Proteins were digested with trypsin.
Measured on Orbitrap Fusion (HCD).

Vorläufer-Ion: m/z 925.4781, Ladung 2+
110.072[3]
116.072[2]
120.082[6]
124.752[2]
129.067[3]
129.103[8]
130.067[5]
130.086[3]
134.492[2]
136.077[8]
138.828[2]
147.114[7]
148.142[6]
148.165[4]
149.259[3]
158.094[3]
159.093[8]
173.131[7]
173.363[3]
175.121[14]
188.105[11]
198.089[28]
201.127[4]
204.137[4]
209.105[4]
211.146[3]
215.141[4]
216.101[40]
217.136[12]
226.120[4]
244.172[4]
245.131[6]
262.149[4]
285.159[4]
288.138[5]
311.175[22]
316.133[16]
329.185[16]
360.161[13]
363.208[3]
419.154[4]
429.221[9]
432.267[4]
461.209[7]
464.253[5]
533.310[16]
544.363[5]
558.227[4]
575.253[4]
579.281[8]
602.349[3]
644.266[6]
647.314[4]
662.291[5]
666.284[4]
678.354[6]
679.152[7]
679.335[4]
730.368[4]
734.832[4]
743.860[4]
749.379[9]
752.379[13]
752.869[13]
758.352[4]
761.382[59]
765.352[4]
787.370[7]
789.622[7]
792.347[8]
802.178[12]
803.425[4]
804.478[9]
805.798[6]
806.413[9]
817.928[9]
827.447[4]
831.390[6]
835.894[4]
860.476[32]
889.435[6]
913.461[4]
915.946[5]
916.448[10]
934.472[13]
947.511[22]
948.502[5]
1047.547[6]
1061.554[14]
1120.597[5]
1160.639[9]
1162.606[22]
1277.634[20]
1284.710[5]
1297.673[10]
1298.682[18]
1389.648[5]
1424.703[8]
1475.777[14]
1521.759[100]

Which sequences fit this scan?
NTIPFDTNSPMVTSGIR
ID confidence: 0.90

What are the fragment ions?
120.082  F immonium
158.094  y_1-NH3
173.131  internal-VT-CO
175.121  y_1
188.105  a_2
198.089  b_2-H2O
201.127  internal-VT
211.146  internal-IP
215.141  internal-TI
216.101  b_2
217.136  internal-PF-CO
245.131  internal-PF
311.175  b_3-H2O
329.185  b_3
360.161  internal-PFD
429.221  internal-PMVT
432.267  y_4
461.209  internal-PFDT
533.310  y_5
575.253  internal-PFDTN
662.291  internal-PFDTNS
752.379  y_14-H2O²⁺
752.869  y_14-NH3²⁺
761.382  y_14²⁺
817.928  y_15²⁺
860.476  y_8
947.511  y_9
1061.554  y_10
1162.606  y_11
1277.634  y_12
1424.703  y_13
1521.759  y_14

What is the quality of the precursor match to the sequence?
Theoretical m/z 925.4593; mass error +20.3 ppm.

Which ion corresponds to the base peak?
At m/z 1521.759 the ion is y_14, which denotes the last 14 residues (PFDTNSPMVTSGIR), charge 1+.